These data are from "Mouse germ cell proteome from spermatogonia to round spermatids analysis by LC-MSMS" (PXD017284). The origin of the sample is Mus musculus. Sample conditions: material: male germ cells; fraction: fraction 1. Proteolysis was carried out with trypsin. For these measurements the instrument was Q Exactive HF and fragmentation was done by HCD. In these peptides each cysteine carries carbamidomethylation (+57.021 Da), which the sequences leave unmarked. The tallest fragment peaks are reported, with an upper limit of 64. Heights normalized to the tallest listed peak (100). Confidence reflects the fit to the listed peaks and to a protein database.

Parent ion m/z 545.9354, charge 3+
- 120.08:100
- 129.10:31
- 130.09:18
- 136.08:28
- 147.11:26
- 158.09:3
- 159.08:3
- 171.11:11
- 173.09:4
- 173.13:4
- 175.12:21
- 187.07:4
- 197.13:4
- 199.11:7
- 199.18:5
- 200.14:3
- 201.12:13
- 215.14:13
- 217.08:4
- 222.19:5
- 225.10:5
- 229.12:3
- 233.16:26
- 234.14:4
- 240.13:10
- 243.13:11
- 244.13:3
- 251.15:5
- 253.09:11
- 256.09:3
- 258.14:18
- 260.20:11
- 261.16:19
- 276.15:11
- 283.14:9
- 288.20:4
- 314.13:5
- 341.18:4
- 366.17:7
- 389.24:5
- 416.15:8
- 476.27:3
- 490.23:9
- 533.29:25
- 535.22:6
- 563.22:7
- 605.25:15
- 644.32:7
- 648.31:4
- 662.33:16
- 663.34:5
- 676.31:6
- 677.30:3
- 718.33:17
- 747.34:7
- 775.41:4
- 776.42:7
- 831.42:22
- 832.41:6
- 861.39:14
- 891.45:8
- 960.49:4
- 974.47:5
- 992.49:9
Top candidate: FYDHLANLEGSLEK, probability 99%
Cleavages seen: 11 of 13; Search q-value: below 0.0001; Residues the ladder does not order: F1-Y2, D3-H4
Peak identities: 120.08 is imm. F, 129.10 is y1-H2O, 130.09 is y1-NH3, 136.08 is imm. Y, 147.11 is y1, 159.08 is internal EG-CO, 173.13 is internal SL-CO, 187.07 is internal EG, 201.12 is internal SL, 215.14 is internal LE-CO, 225.10 is internal DH-CO, 243.13 is internal LE, 251.15 is internal HL, 253.09 is internal DH, 258.14 is y2-H2O, 276.15 is y2, 283.14 is a2, 366.17 is internal DHL, 389.24 is y3, 416.15 is internal YDH, 476.27 is y4, 533.29 is y5, 535.22 is a4, 563.22 is b4, 644.32 is y6-H2O, 648.31 is a5, 662.33 is y6, 663.34 is y12++, 676.31 is b5, 747.34 is b6, 775.41 is y7, 861.39 is b7, 960.49 is y9, 974.47 is b8